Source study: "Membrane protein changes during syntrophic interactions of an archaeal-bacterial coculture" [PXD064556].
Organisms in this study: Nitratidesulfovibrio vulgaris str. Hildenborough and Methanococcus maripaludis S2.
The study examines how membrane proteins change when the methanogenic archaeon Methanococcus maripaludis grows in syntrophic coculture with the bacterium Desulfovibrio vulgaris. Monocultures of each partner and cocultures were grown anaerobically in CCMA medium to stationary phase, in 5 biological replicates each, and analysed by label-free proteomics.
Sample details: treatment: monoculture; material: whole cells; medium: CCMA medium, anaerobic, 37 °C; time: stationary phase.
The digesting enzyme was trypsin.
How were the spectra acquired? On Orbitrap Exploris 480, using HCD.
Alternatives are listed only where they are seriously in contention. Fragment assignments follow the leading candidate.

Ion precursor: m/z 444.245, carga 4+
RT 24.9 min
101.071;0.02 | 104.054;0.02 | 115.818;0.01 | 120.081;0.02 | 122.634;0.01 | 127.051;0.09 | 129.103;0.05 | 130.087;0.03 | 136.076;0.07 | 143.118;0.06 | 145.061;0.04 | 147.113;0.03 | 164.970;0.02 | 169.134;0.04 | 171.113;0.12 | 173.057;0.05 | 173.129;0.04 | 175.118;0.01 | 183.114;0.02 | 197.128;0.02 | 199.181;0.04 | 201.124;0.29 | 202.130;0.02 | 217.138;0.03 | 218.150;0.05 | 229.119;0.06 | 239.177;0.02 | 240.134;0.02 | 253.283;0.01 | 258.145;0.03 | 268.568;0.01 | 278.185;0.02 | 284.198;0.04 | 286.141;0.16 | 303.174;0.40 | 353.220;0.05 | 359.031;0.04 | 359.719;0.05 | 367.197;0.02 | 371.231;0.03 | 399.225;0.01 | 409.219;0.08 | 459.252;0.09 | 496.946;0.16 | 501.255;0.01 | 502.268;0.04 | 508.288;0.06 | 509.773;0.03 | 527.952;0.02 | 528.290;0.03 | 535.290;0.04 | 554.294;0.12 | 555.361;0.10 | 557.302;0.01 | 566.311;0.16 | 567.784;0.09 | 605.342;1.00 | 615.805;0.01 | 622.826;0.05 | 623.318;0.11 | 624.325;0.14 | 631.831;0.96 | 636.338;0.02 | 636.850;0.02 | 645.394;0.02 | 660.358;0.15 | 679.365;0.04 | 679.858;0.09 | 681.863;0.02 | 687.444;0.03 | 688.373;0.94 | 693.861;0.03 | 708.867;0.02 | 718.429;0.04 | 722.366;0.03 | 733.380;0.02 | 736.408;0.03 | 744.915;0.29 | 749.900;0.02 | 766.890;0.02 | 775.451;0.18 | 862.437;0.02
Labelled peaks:
y1: 147.113
y2: 218.150
y6: 733.380
y6++: 367.197
y8++: 509.773
y9++: 566.311
y10++: 631.831
y11++: 688.373
y11+++: 459.252
y12++: 744.915
y12+++: 496.946
y13+++: 535.290
y14+++: 554.294
b2: 171.113
b3: 286.141
b4: 399.225
b11++: 636.338
y1-H2O: 129.103
y1-NH3: 130.087
y2-NH3: 201.124
y8-NH3++: 501.255
y9-H2O++: 557.302
y10-H2O++: 622.826
y10-NH3++: 623.318
y11-H2O++: 679.365
y11-NH3++: 679.858
y12-NH3++: 736.408
a2: 143.118
a3: 258.145
a4: 371.231
GD-CO internal: 145.061
GD internal: 173.057
DL internal: 229.119
immonium M: 104.054
y2-NH3 13C: 202.130
Peptide: LGDLIMLRETEREAK
Match confidence: very high, 99%
PTMs: none; Molecular formula: C75H132N22O25S; Calculated monoisotopic mass: 1772.9455 Da; Share of listed intensity explained: 57%; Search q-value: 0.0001; Protein: Small ribosomal subunit protein eS28 (rps28e, Q6LZI8); Order not shown by the fragments: R8-E9, T10-E11, R12-E13